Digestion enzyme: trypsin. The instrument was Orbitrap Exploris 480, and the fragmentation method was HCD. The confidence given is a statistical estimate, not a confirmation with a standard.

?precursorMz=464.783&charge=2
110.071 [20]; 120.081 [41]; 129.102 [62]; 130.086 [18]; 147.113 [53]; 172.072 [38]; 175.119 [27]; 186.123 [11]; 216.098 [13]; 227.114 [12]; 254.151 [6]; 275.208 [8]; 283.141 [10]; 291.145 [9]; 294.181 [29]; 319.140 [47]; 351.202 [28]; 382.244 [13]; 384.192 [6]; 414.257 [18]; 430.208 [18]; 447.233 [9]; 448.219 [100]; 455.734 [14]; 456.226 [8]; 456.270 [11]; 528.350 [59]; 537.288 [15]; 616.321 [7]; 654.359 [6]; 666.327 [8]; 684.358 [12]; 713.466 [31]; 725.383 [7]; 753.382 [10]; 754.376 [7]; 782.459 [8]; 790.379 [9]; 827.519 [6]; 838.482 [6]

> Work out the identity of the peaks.
147.11 is y1 +K, 275.21 is y2 +K, 528.35 is y5 +PGV, 713.47 is y7 +GK, 414.26 is y8^2 +N, 216.10 is b2 +TN, 654.36 is b7, 782.46 is b8 +K, 129.10 is y1-H2O, 130.09 is y1-NH3, 456.27 is prec-NH3^2, 254.15 is PGV internal, 382.24 is KPGV internal

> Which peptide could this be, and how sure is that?
1. TNGKPGVKK: 99%

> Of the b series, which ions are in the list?
b2, b7 and b8.

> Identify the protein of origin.
Pyruvate flavodoxin/ferredoxin oxidoreductase domain protein (Amuc_0799, B2UQ98), residues 1033 to 1041.